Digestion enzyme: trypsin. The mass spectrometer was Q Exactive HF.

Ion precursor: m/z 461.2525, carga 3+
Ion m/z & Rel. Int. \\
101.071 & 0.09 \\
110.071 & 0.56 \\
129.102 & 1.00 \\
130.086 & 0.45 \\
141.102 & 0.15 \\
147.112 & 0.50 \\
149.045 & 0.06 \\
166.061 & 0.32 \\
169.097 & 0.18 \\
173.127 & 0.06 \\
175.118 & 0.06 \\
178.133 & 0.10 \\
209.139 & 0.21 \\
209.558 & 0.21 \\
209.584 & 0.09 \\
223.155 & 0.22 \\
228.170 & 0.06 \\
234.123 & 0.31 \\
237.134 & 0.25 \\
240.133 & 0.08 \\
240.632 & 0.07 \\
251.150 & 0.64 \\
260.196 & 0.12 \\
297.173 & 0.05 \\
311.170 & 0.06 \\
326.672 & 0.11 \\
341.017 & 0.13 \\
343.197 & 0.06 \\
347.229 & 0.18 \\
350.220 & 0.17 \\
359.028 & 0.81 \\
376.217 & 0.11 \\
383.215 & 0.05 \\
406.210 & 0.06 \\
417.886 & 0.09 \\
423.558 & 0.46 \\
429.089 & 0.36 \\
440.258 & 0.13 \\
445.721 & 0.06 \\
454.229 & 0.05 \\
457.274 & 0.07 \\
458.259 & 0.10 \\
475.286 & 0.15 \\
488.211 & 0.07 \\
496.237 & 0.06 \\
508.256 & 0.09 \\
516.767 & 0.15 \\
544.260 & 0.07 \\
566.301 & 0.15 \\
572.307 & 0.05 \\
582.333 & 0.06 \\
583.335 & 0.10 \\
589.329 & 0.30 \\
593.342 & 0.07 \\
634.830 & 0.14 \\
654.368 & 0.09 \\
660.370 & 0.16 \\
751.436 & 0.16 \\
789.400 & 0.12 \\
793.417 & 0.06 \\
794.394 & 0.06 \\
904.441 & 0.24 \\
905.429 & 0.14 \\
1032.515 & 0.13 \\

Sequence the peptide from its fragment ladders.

The precursor ion (m/z 461.2525, charge 3+) has a neutral mass of 1380.736 Da.

For the y series, read from the C-terminus and start from water plus a proton (19.018):
y1 147.112: +128.094 = K
y2 260.196: +113.084 = L/I
y3 347.229: +87.033 = S
y4 475.286: +128.057 = Q
y5 589.329: +114.043 = N
y6 660.370: +71.041 = A
y7 789.400: +129.030 = E
y8 904.441: +115.041 = D
The whole peptide (MH+) lies 477.30 above the last y ion, matching a gap, left open

Reading from the N-terminal end, the b series starts at a proton (1.007):
b2 251.150: +250.143 = a gap consistent with H + L/I
b3 350.220: +99.070 = V
b5 593.342: +243.122 = a gap consistent with D + K, or R + S
b7 793.417: +200.075 = a gap consistent with A + E, or C + P

Between the cleavages of b 350.220 and y 904.441, by the precursor mass: 128.09 = K

Sequence with mass gaps: [250.143 Da]VKDEANQSLK. Read L as L or I.

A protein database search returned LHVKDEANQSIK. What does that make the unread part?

250.143 Da is LH, whose residues add up to 250.143.
Total: 1380.736 Da calculated, 1380.736 Da from the precursor.

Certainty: 99%
Fragment assignments:
- imm Q, 101.071
- imm H, 110.071
- y1-H2O, 129.102
- y1-NH3, 130.086
- y1, 147.112
- int. HV-CO, 209.139
- a2, 223.155
- int. VK, 228.170
- int. HV, 237.134
- b2, 251.150
- y2, 260.196
- b5++, 297.173
- int. VKD, 343.197
- y3, 347.229
- b3, 350.220
- y11+++, 423.558
- b8-NH3++, 445.721
- b8++, 454.229
- y4-H2O, 457.274
- y4-NH3, 458.259
- y4, 475.286
- y9-NH3++, 508.256
- y9++, 516.767
- y10++, 566.301
- y5-NH3, 572.307
- y5, 589.329
- b5, 593.342
- y11++, 634.830
- y6, 660.370
- y7, 789.400
- b7, 793.417
- y8, 904.441
- y9, 1032.515